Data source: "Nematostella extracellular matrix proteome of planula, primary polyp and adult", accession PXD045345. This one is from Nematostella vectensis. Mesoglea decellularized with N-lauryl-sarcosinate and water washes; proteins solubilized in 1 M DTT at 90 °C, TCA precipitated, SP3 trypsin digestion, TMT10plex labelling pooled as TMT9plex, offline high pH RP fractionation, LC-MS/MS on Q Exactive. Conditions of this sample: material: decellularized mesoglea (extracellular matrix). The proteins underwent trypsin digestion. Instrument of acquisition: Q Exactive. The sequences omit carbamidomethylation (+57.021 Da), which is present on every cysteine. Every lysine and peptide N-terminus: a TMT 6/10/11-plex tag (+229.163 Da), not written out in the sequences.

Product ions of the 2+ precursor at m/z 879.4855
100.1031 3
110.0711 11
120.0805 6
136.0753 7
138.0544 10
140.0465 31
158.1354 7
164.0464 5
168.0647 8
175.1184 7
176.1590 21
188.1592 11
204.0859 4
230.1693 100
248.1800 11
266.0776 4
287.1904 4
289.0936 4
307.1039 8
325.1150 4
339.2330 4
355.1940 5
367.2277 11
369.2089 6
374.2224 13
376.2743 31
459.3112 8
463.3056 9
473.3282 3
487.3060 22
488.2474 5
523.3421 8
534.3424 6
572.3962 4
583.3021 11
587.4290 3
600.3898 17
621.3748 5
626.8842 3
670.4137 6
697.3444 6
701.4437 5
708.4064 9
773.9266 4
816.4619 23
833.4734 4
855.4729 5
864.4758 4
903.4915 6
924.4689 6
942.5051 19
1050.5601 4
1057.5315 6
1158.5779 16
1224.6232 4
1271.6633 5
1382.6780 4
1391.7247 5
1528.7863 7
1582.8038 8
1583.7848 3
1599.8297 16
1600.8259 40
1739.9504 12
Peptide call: GSLITDSFSSASK 99%
Calculated mass: 1756.9613 Da; Precursor mass error: -2.7 ppm; Share of listed intensity explained: 48%; Bond coverage: 12 of 12; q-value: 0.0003; From protein: Double-strand break repair protein (NEMVEDRAFT_v1g245550, A7SIW1); Location: 642-654; Species: Nematostella vectensis; Precursor neutral mass: 1756.956 Da; Residues whose order the peaks leave open: none
Interpreted peaks: 376.27 (y1); 463.31 (y2); 534.34 (y3); 621.37 (y4); 708.41 (y5); 855.47 (y6); 942.51 (y7); 1057.53 (y8); 1158.58 (y9); 1271.66 (y10); 287.19 (b1); 374.22 (b2); 487.31 (b3); 600.39 (b4); 816.46 (b6); 903.49 (b7); 1050.56 (b8); 1224.62 (b10); 459.31 (a3); 572.40 (a4); 120.08 (imm(F)); 230.17 (tag ion)